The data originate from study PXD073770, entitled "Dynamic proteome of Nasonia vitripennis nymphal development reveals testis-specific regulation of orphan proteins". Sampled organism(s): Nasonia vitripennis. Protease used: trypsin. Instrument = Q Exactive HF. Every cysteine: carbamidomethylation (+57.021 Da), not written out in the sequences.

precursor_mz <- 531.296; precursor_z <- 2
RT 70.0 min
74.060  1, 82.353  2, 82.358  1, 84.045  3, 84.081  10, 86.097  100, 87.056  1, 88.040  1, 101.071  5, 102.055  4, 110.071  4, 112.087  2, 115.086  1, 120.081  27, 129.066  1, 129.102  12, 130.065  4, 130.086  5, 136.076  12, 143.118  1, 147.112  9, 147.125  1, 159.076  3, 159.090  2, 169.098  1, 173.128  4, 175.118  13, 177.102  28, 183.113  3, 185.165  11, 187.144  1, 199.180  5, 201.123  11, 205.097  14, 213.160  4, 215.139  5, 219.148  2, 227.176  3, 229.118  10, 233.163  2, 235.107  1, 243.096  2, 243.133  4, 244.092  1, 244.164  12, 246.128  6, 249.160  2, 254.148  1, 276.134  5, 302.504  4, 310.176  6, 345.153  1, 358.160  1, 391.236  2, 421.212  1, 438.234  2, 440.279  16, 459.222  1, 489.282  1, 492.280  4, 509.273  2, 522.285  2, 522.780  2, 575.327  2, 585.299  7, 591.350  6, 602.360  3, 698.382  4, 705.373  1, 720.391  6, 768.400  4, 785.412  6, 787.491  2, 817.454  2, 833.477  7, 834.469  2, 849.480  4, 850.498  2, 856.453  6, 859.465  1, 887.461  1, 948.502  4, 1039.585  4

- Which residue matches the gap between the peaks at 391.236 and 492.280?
  Peak-to-peak difference 101.044; matches threonine (T), residue mass 101.048.

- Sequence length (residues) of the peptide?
  Residue count: 9.

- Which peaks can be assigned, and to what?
  147.11 is y1 +K; 244.16 is y2 +P; 391.24 is y3 +F; 492.28 is y4 +T; 591.35 is y5 +V; 720.39 is y6 +E; 833.48 is y7 +I; 948.50 is y8 +D; 229.12 is b2 +ID; 129.10 is y1-H2O; 130.09 is y1-NH3; 201.12 is a2; 522.78 is p-NH3(2+); 215.14 is internal-IE-CO; 243.13 is internal-IE; 358.16 is internal-DIE; 74.06 is immonium T; 84.05 is immonium E-H2O; 84.08 is immonium K-NH3; 86.10 is immonium L/I; 88.04 is immonium D; 102.06 is immonium E; 120.08 is immonium F

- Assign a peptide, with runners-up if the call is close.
  IDIEVTFPK 99%